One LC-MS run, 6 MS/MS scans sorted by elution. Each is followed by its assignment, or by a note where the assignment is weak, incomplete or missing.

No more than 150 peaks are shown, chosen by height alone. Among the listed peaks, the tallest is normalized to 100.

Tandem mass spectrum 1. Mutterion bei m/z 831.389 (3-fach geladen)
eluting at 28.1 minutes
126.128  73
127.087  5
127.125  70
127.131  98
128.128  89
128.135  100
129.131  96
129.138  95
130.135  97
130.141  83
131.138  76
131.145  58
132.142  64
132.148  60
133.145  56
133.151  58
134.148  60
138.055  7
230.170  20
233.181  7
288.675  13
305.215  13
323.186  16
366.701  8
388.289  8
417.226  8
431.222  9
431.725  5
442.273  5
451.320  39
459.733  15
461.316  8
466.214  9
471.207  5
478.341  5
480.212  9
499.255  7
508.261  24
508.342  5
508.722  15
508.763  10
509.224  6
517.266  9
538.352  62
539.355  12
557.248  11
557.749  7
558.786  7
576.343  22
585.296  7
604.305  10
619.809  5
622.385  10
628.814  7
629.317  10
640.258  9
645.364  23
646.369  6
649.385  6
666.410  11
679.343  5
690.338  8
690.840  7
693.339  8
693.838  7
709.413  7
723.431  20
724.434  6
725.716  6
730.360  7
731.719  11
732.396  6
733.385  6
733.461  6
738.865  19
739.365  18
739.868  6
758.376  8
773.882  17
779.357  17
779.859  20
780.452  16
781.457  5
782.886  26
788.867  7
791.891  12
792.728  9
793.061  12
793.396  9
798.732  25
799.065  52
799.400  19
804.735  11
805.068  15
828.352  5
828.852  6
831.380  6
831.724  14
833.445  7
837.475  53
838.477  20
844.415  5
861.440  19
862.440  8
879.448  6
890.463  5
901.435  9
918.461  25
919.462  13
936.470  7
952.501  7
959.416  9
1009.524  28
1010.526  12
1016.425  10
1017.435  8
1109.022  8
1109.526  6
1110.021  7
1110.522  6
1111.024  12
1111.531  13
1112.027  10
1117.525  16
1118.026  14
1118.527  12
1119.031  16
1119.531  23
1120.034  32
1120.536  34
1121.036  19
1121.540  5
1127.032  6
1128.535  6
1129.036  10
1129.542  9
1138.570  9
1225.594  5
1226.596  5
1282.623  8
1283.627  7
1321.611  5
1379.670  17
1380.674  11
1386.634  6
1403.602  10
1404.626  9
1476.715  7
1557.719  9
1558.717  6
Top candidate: (tmtpro)-RDS(ph)SEGPPGSEGDGGGQSK(tmtpro) [strong]
Mods: a TMTpro tag on the N-terminus, phosphorylation on S3 and a TMTpro tag on K19
Backbone bonds with an ion: 16 of 18
Order not fixed by the main ion series: S3-E5
Labelled peaks:
126.128,reporter ion
127.125,reporter ion
127.131,reporter ion
128.128,reporter ion
128.135,reporter ion
129.131,reporter ion
129.138,reporter ion
130.135,reporter ion
130.141,reporter ion
131.138,reporter ion
131.145,reporter ion
132.142,reporter ion
132.148,reporter ion
133.145,reporter ion
133.151,reporter ion
134.148,reporter ion
288.675,b2++
305.215,tag ion
323.186,b3-H3PO4++
366.701,b4-H3PO4++
431.222,b5-H3PO4++
431.725,b5-H3PO4++ iso1
451.320,y1
459.733,b6-H3PO4++
461.316,b1
471.207,b5-H2O++
480.212,b5++
508.261,b7-H3PO4++
508.722,b6++
508.763,b7-H3PO4++ iso1
509.224,b6++ iso1
538.352,y2
539.355,y2 iso1
557.248,b7++
557.749,b7++ iso1
576.343,b2
585.296,b9-H3PO4++
628.814,b10-H3PO4++
629.317,b10-H3PO4++ iso1
645.364,b3-H3PO4
646.369,b3-H3PO4 iso1
649.385,y3-NH3
666.410,y3
690.338,y12++
690.840,y12++ iso1
693.339,b11-H3PO4++
693.838,b11-H3PO4++ iso1
723.431,y4
724.434,y4 iso1
730.360,y13-NH3++
732.396,b4-H3PO4
738.865,y13++
739.365,y13++ iso1
739.868,y13++ iso2
758.376,y14-H2O++
779.357,b13-H3PO4++
779.859,b13-H3PO4++ iso1
780.452,y5
781.457,y5 iso1
798.732,parent-H3PO4+++
799.065,parent-H3PO4+++ iso1
799.400,parent-H3PO4+++ iso2
828.352,b13++
828.852,b13++ iso1
837.475,y6
838.477,y6 iso1
861.440,b5-H3PO4
862.440,b5-H3PO4 iso1
918.461,b6-H3PO4
919.462,b6-H3PO4 iso1
952.501,y7
959.416,b5
1009.524,y8
1010.526,y8 iso1
1138.570,y9
1225.594,y10
1226.596,y10 iso1
1282.623,y11
1283.627,y11 iso1
1379.670,y12
1380.674,y12 iso1
1476.715,y13
1557.719,b13-H3PO4
1558.717,b13-H3PO4 iso1

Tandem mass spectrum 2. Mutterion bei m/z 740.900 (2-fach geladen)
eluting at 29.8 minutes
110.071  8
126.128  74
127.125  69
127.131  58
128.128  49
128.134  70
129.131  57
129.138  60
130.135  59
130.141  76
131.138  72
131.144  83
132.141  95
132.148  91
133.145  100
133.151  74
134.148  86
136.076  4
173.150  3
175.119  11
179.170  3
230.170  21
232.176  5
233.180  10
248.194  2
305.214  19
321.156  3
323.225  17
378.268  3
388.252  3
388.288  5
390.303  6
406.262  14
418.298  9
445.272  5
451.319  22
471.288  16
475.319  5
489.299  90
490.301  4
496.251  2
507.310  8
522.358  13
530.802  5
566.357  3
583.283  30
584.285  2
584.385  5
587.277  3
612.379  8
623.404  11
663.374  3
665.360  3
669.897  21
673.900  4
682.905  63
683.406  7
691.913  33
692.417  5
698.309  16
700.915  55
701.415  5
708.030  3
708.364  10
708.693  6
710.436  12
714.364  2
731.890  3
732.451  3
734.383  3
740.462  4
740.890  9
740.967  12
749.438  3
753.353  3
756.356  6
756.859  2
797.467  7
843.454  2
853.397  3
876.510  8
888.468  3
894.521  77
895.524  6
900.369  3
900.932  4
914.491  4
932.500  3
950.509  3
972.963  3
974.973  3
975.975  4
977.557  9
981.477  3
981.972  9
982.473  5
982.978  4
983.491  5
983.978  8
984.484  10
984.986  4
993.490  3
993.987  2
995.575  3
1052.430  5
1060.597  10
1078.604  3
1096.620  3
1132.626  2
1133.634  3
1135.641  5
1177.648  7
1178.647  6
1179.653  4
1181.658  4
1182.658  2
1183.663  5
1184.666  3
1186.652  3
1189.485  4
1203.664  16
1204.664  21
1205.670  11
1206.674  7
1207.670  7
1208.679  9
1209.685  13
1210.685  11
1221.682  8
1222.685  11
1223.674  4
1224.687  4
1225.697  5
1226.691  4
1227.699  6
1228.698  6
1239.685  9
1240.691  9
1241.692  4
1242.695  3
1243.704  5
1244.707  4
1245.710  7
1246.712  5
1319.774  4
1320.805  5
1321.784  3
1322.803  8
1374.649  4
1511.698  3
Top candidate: (tmtpro)-TT(ph)PSSTAK(tmtpro) [very strong]
Mods: a TMTpro tag on the N-terminus, phosphorylation on T2 and a TMTpro tag on K8
Backbone bonds with an ion: 7 of 7
Termini: one end was not made by the enzyme
Order not fixed by the main ion series: none
Labelled peaks:
126.128,reporter ion
127.125,reporter ion
127.131,reporter ion
128.128,reporter ion
128.134,reporter ion
129.131,reporter ion
129.138,reporter ion
130.135,reporter ion
130.141,reporter ion
131.138,reporter ion
131.144,reporter ion
132.141,reporter ion
132.148,reporter ion
133.145,reporter ion
133.151,reporter ion
134.148,reporter ion
305.214,tag ion
378.268,a1
406.262,b1
451.319,y1
489.299,b2-H3PO4
490.301,b2-H3PO4 iso1
522.358,y2
587.277,b2
623.404,y3
691.913,parent-H3PO4++
692.417,parent-H3PO4++ iso1
710.436,y4
731.890,parent-H2O++
753.353,b4-H2O
797.467,y5
876.510,y6-H2O
894.521,y6
895.524,y6 iso1
932.500,b7-H3PO4
977.557,y7-H3PO4

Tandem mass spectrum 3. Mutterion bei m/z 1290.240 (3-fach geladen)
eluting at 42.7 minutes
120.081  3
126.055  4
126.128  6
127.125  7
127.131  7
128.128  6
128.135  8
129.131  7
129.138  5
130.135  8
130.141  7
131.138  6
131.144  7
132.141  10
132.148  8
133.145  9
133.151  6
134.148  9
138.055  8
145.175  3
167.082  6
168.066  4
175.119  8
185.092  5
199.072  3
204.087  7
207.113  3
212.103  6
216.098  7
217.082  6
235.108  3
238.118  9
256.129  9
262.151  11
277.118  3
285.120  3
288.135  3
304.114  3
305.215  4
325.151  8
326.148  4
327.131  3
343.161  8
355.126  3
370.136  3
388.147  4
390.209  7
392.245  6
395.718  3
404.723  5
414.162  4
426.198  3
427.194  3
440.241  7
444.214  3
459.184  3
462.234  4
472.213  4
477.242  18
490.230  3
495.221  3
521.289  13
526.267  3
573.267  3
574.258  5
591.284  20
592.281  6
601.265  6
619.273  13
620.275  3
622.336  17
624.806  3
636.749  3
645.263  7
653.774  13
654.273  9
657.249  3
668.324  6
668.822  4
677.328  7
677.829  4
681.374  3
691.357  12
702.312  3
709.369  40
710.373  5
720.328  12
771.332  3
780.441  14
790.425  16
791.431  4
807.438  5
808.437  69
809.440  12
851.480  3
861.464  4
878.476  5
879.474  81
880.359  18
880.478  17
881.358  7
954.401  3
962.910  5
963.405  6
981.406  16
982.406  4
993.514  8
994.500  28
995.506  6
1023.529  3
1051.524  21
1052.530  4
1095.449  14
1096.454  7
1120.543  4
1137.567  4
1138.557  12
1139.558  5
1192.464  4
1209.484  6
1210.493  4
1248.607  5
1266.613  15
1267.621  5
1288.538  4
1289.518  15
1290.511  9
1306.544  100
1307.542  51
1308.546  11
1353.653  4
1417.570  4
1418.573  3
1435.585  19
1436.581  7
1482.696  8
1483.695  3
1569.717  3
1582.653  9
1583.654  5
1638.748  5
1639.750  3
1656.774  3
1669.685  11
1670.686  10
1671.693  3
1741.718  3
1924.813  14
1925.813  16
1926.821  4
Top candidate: (tmtpro)-SETSVAN(deam)GSQSESSVSTPSASFEPNNTC(cam)ENSQSR as its M+1 isotope [strong]
Mods: a TMTpro tag on the N-terminus, deamidation on N7 and carbamidomethylation on C28
Backbone bonds with an ion: 28 of 33
Order not fixed by the main ion series: S14-T17, P18-A20
Labelled peaks:
120.081,Imm-F
126.128,reporter ion
127.125,reporter ion
127.131,reporter ion
128.128,reporter ion
128.135,reporter ion
129.131,reporter ion
129.138,reporter ion
130.135,reporter ion
130.141,reporter ion
131.138,reporter ion
131.144,reporter ion
132.141,reporter ion
132.148,reporter ion
133.145,reporter ion
133.151,reporter ion
134.148,reporter ion
167.082,internal-PS-H2O
175.119,y1
185.092,internal-PS
199.072,internal-SE-H2O
207.113,internal-SF-CO
212.103,internal-PN
216.098,internal-SQ
217.082,internal-SE
235.108,internal-SF
238.118,internal-PSA-H2O
256.129,internal-PSA
262.151,y2
277.118,internal-FE
304.114,internal-SES
305.215,tag ion
326.148,internal-PNN
343.161,internal-VAN(deam)G
388.147,internal-N(deam)GSQ
390.209,y3
392.245,b1
427.194,internal-PNNT
459.184,internal-ENSQ
477.242,y4
490.230,internal-PSASF
521.289,b2
574.258,y5-NH3
591.284,y5
592.281,y5 iso1
619.273,internal-PSASFE
620.275,internal-PSASFE iso1
622.336,b3
645.263,y11-NH3++
653.774,y11++
654.273,y11++ iso1
681.374,a4
691.357,b4-H2O
702.312,y6-H2O
709.369,b4
710.373,b4 iso1
720.328,y6
780.441,a5
790.425,b5-H2O
791.431,b5-H2O iso1
808.437,b5
809.440,b5 iso1
851.480,a6
861.464,b6-H2O
879.474,b6
880.359,y7
880.478,b6 iso1
881.358,y7 iso1
954.401,y17-NH3++
962.910,y17++
963.405,y17++ iso1
981.406,y8
982.406,y8 iso1
994.500,b7
995.506,b7 iso1
1023.529,a8
1051.524,b8
1052.530,b8 iso1
1095.449,y9
1096.454,y9 iso1
1120.543,b9-H2O
1138.557,b9
1139.558,b9 iso1
1192.464,y10-NH3
1209.484,y10
1210.493,y10 iso1
1248.607,b10-H2O
1266.613,b10
1267.621,b10 iso1
1288.538,y11-H2O
1306.544,y11
1307.542,y11 iso1
1308.546,y11 iso2
1353.653,b11
1417.570,y12-H2O
1418.573,y12-H2O iso1
1435.585,y12
1436.581,y12 iso1
1482.696,b12
1483.695,b12 iso1
1569.717,b13
1582.653,y13
1583.654,y13 iso1
1638.748,b14-H2O
1639.750,b14-H2O iso1
1669.685,y14
1670.686,y14 iso1
1671.693,y14 iso2
1924.813,y17
1925.813,y17 iso1
1926.821,y17 iso2

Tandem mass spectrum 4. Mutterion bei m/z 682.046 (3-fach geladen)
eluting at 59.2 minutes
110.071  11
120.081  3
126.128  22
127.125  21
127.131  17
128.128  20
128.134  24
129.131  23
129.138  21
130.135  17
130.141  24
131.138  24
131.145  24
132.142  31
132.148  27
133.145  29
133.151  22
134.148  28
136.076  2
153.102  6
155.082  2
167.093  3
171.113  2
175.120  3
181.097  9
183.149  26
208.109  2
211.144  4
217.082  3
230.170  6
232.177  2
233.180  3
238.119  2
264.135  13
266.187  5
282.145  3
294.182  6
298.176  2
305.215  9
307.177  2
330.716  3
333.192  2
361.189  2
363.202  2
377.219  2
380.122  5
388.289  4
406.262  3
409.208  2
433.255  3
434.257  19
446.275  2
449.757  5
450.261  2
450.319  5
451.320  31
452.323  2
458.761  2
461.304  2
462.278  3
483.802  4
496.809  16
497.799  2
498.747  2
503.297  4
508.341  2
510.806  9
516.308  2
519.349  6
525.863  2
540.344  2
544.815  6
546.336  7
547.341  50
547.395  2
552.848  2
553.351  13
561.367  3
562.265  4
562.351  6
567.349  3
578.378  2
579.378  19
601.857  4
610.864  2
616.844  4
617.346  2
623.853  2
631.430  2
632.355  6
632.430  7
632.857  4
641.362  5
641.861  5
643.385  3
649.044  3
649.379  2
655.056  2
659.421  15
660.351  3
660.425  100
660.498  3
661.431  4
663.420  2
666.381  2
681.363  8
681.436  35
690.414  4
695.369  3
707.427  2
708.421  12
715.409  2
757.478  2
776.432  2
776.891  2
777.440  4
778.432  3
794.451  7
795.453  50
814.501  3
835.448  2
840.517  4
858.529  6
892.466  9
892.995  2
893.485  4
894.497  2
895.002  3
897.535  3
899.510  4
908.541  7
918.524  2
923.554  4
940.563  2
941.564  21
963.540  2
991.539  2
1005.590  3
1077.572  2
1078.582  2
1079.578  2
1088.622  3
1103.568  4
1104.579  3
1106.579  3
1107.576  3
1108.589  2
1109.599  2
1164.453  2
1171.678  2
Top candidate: (tmtpro)-EILPTT(ph)PISEQK(tmtpro) [very strong]
Mods: a TMTpro tag on the N-terminus, phosphorylation on T6 and a TMTpro tag on K12
Backbone bonds with an ion: 11 of 11
Termini: one end was not made by the enzyme
Order not fixed by the main ion series: none
Labelled peaks:
126.128,reporter ion
127.125,reporter ion
127.131,reporter ion
128.128,reporter ion
128.134,reporter ion
129.131,reporter ion
129.138,reporter ion
130.135,reporter ion
130.141,reporter ion
131.138,reporter ion
131.145,reporter ion
132.142,reporter ion
132.148,reporter ion
133.145,reporter ion
133.151,reporter ion
134.148,reporter ion
183.149,internal-LP-CO
211.144,internal-LP
217.082,internal-SE
298.176,internal-PIS
305.215,tag ion
380.122,internal-PTT(ph)
406.262,a1
434.257,b1
451.320,y1
452.323,y1 iso1
503.297,y6++
519.349,a2
544.815,y7-H3PO4++
547.341,b2
561.367,y2-H2O
562.351,y2-NH3
579.378,y2
632.430,a3
660.425,b3
661.431,b3 iso1
690.414,y3-H2O
708.421,y3
757.478,b4
777.440,y4-H2O
778.432,y4-NH3
795.453,y4
840.517,b5-H2O
858.529,b5
908.541,y5
941.564,b6-H3PO4
1005.590,y6
1088.622,y7-H3PO4

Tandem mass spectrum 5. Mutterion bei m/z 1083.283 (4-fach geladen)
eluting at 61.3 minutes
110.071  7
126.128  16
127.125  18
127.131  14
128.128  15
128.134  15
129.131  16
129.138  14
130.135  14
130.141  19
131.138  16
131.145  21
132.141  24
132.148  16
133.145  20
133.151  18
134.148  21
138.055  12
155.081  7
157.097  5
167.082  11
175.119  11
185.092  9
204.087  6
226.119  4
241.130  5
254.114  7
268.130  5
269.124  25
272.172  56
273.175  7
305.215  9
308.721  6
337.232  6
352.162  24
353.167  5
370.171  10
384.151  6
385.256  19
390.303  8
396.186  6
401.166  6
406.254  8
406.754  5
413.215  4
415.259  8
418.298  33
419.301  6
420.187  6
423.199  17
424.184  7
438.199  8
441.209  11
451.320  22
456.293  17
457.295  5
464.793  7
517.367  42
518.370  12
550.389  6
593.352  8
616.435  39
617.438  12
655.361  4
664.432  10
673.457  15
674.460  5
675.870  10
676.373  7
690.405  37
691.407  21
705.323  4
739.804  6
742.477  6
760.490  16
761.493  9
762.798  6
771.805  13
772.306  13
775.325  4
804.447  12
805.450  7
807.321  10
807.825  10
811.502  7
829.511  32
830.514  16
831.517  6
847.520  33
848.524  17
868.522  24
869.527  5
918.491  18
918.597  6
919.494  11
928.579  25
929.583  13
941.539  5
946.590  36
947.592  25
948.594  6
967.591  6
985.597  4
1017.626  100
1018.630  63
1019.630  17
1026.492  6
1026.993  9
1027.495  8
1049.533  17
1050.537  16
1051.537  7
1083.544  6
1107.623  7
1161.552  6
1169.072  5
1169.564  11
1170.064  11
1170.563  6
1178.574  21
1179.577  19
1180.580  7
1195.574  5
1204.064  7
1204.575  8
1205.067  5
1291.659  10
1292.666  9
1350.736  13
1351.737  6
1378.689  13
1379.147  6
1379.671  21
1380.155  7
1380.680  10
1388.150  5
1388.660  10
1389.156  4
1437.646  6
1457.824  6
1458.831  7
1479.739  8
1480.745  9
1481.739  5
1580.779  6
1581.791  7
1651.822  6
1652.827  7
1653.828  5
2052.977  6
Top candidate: (tmtpro)-IVVGSSVAPGNTAPS(ph)PSSPTSPTSDATTSLEMNNPHAIPR as its M+1 isotope [very weak] or (tmtpro)-IVVGSSVAPGNTAPSPSS(ph)PTSPTSDATTSLEMNNPHAIPR as its M+1 isotope [very weak] or (tmtpro)-IVVGSSVAPGNTAPSPSSPTS(ph)PTSDATTSLEMNNPHAIPR as its M+1 isotope [very weak] or (tmtpro)-IVVGSSVAPGNTAPSPS(ph)SPTSPTSDATTSLEMNNPHAIPR as its M+1 isotope [very weak]
Labelled peaks, taking the likeliest candidate:
110.071,Imm-H
126.128,reporter ion
127.125,reporter ion
127.131,reporter ion
128.128,reporter ion
128.134,reporter ion
129.131,reporter ion
129.138,reporter ion
130.135,reporter ion
130.141,reporter ion
131.138,reporter ion
131.145,reporter ion
132.141,reporter ion
132.148,reporter ion
133.145,reporter ion
133.151,reporter ion
134.148,reporter ion
155.081,internal-PG
157.097,internal-VG
167.082,internal-PS-H2O
175.119,y1
185.092,internal-PS
226.119,internal-APG
269.124,internal-PGN
272.172,y2
273.175,y2 iso1
305.215,tag ion
370.171,internal-PGNT
385.256,y3
390.303,a1
401.166,internal-PTSD
418.298,b1
419.301,b1 iso1
441.209,internal-PGNTA
456.293,y4
457.295,y4 iso1
517.367,b2
518.370,b2 iso1
593.352,y5
616.435,b3
617.438,b3 iso1
673.457,b4
674.460,b4 iso1
690.405,y6
691.407,y6 iso1
742.477,b5-H2O
760.490,b5
761.493,b5 iso1
804.447,y7
805.450,y7 iso1
829.511,b6-H2O
830.514,b6-H2O iso1
831.517,b6-H2O iso2
847.520,b6
848.524,b6 iso1
918.491,y8
918.597,a7
919.494,y8 iso1
928.579,b7-H2O
929.583,b7-H2O iso1
946.590,b7
947.592,b7 iso1
948.594,b7 iso2
1017.626,b8
1018.630,b8 iso1
1019.630,b8 iso2
1026.492,y19++
1026.993,y19++ iso1
1027.495,y19++ iso2
1049.533,y9
1050.537,y9 iso1
1051.537,y9 iso2
1178.574,y10
1179.577,y10 iso1
1180.580,y10 iso2
1204.064,y23-NH3++
1204.575,y23-NH3++ iso1
1205.067,y23-NH3++ iso2
1291.659,y11
1292.666,y11 iso1
1378.689,y12
1457.824,b13
1458.831,b13 iso1
1479.739,y13
1480.745,y13 iso1
1481.739,y13 iso2
1580.779,y14
1581.791,y14 iso1
1651.822,y15
1652.827,y15 iso1
1653.828,y15 iso2

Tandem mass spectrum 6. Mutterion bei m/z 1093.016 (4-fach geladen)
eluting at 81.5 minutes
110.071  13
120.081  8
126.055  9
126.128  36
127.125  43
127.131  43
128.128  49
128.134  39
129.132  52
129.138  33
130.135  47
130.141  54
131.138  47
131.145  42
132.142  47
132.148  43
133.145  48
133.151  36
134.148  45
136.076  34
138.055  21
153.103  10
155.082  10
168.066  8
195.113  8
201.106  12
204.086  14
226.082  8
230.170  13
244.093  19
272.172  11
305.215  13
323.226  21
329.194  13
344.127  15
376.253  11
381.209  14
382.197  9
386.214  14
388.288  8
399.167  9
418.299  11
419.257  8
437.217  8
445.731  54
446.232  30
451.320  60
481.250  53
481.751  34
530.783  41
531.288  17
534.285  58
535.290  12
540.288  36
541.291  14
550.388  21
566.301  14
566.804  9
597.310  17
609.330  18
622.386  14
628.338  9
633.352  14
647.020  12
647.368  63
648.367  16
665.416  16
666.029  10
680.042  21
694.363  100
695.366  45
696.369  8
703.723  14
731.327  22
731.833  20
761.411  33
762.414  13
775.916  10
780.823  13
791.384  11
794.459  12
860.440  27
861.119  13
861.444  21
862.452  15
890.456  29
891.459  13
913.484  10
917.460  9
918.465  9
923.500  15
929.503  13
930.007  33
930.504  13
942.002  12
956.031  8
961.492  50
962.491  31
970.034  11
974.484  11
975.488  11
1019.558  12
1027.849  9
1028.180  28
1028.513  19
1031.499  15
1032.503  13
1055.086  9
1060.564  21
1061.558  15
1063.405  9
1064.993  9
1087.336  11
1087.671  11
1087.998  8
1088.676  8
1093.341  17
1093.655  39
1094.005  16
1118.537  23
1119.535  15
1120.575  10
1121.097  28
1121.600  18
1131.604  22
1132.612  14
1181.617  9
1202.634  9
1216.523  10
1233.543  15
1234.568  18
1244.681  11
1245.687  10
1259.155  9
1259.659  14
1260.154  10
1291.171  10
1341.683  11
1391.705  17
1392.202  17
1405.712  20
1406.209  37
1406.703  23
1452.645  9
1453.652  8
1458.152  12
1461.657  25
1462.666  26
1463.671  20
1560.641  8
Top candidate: (tmtpro)-NDINEAVALLTNERPGLDYGGYEPMDSGGGPS(ph)PGPGGGPR as its M+1 isotope [moderate] or (tmtpro)-NDINEAVALLTN(deam)ERPGLDYGGYEPMDSGGGPS(ph)PGPGGGPR [very weak]
Labelled peaks, taking the likeliest candidate:
126.128,reporter ion
127.125,reporter ion
127.131,reporter ion
128.128,reporter ion
128.134,reporter ion
129.132,reporter ion
129.138,reporter ion
130.135,reporter ion
130.141,reporter ion
131.138,reporter ion
131.145,reporter ion
132.142,reporter ion
132.148,reporter ion
133.145,reporter ion
133.151,reporter ion
134.148,reporter ion
136.076,Imm-Y
155.082,internal-PG
226.082,internal-NE-H2O
244.093,internal-NE
272.172,y2
305.215,tag ion
329.194,y3
344.127,internal-PMD
382.197,y9-H3PO4++
386.214,y4
419.257,b1
534.285,b2
535.290,b2 iso1
540.288,y6
541.291,y6 iso1
597.310,y7
647.368,b3
648.367,b3 iso1
694.363,y8
695.366,y8 iso1
696.369,y8 iso2
731.327,y17-H3PO4++
731.833,y17-H3PO4++ iso1
761.411,b4
762.414,b4 iso1
860.440,y10-H3PO4
861.444,y10-H3PO4 iso1
862.452,y10-H3PO4 iso2
890.456,b5
891.459,b5 iso1
917.460,y11-H3PO4
918.465,y11-H3PO4 iso1
929.503,b14++
930.007,b14++ iso1
930.504,b14++ iso2
961.492,b6
962.491,b6 iso1
974.484,y12-H3PO4
975.488,y12-H3PO4 iso1
1031.499,y13-H3PO4
1032.503,y13-H3PO4 iso1
1060.564,b7
1118.537,y14-H3PO4
1119.535,y14-H3PO4 iso1
1131.604,b8
1132.612,b8 iso1
1216.523,y14
1244.681,b9
1245.687,b9 iso1
1259.155,b21++
1259.659,b21++ iso1
1260.154,b21++ iso2
1461.657,y17-H3PO4
1462.666,y17-H3PO4 iso1
1463.671,y17-H3PO4 iso2

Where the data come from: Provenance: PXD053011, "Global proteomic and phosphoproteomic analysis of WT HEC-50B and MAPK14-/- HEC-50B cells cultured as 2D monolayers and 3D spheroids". The sample material stems from Homo sapiens. The sample: strain: HEC-50B; material: cells; time: 12 days culture; extract: phosphopeptides (Fe-NTA enrichment); mixed conditions: wild type and MAPK14 knockout, 2D monolayer and 3D spheroid; fraction: 4. Protein cleavage by trypsin. MS2 spectra: HCD, acquired on Orbitrap Exploris 480.